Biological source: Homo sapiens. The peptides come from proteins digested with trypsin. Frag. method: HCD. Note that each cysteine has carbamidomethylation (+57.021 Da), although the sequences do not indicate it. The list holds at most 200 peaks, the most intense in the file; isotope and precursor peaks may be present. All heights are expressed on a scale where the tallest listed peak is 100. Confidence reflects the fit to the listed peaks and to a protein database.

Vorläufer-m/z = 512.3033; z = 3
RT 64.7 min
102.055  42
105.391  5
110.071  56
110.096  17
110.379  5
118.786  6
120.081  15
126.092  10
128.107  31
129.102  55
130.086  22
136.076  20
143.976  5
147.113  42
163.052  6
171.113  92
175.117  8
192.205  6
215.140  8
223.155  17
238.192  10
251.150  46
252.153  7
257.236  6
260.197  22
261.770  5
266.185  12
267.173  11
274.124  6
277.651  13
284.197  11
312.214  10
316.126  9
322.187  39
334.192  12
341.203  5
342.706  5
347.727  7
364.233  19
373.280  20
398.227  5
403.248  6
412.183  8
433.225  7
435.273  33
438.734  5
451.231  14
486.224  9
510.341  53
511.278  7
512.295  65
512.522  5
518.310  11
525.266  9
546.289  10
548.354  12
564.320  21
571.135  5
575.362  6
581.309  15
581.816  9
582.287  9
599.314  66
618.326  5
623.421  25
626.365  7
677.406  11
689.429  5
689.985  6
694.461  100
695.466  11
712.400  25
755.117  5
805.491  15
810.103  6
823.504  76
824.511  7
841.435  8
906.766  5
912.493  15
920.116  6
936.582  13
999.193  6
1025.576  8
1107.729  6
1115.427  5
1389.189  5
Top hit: (ac)-LKGSGNLEAIHIIK
Estimated probability: 0.99
PTMs: acetylation on the N-terminus
Share of listed intensity explained: 70%
Species: Homo sapiens
Fragment annotation: 147.113: y1+ | 260.197: y2+ | 373.280: y3+ | 510.341: y4+ | 623.421: y5+ | 312.214: y5++ | 694.461: y6+ | 823.504: y7+ | 936.582: y8+ | 626.365: y12++ | 284.197: b2+ | 171.113: b3++ | 599.314: b6+ | 712.400: b7+ | 841.435: b8+ | 1025.576: b10+ | 129.102: y1-H2O+ | 130.086: y1-NH3+ | 805.491: y7-H2O+ | 403.248: y7-H2O++ | 266.185: b2-H2O+ | 267.173: b2-NH3+ | 581.309: b6-H2O+ | 582.287: b6-NH3+ | 128.107: a1+ | 223.155: IH-CO internal | 251.150: IH internal | 316.126: GSGN internal | 322.187: AIH internal | 364.233: IHI internal | 435.273: AIHI internal | 451.231: EAIH internal | 102.055: immonium E | 110.071: immonium H | 252.153: IH internal 13C | 695.466: y6+ 13C | 824.511: y7+ 13C